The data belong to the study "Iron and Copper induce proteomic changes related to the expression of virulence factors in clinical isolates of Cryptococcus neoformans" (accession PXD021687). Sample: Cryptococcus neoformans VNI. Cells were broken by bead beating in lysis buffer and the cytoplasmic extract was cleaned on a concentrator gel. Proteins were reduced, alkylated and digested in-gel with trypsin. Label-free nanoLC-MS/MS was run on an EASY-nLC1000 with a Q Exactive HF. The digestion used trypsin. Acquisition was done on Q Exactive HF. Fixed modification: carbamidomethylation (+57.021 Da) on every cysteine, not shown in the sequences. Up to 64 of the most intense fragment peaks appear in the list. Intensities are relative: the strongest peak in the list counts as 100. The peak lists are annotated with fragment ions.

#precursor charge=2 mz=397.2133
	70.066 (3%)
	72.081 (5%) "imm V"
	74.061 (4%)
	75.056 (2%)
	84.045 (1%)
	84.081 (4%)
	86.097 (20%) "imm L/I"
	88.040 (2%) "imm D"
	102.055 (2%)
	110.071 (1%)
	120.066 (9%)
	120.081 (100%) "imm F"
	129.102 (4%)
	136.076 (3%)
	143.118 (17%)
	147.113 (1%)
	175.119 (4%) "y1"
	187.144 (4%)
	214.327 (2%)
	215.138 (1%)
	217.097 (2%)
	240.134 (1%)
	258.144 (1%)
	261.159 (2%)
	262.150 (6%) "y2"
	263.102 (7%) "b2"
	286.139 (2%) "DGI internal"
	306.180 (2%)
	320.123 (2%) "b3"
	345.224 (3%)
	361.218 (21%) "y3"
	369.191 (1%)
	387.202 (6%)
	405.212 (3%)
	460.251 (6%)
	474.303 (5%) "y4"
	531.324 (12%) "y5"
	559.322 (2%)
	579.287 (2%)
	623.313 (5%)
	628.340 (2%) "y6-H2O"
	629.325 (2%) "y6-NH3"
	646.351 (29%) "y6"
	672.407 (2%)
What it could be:
- FDGIVSR: high
Modifications: none; Calculated mass: 792.4130 Da; Share of listed intensity explained: 69%; Cleavages seen: 6 of 6; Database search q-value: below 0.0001; Source protein: Large subunit ribosomal protein L11 (CNAG_07839, J9VV50); Residues: 169-175